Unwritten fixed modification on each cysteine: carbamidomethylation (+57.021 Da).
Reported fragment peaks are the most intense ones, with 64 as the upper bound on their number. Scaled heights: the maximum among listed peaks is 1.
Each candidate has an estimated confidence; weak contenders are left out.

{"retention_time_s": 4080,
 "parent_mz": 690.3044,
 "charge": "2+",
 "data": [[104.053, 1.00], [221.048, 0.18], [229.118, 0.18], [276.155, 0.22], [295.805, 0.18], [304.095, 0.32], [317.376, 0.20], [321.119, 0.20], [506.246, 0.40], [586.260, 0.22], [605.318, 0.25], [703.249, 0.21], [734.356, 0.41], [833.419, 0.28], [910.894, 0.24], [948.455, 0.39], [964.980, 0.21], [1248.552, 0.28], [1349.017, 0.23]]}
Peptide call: MGDQDVEVTEEK, 99%
Formula: C55H90N14O25S
Monoisotopic mass: 1378.5922 Da
Mass error: +1.5 ppm
Explained intensity: 67%
Cleavages seen: 8 of 11
Protein: STI1 domain-containing protein (LOC112272981, A0A7I4C320)
Protein's organism: Physcomitrium patens
Residues the ladder does not order: G2-D3, T9-E10, E11-K12
What each peak is: {"y2": 276.155, "y4": 506.246, "y5": 605.318, "y6": 734.356, "y7": 833.419, "y8": 948.455, "y11": 1248.552, "b3": 304.095, "int VE": 229.118, "imm M": 104.053}

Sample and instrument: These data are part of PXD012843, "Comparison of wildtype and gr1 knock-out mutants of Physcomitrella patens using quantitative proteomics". The sample was prepared from Physcomitrium patens. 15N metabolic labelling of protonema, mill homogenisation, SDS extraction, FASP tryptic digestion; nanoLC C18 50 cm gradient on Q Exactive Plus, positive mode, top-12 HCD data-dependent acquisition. Conditions of this sample: material: protonema; treatment: low light; mixed genotypes: wild type background (plastid roGFP2 sensor line) and gr1 knockout. The digest was prepared with trypsin. Fragmentation mode: HCD.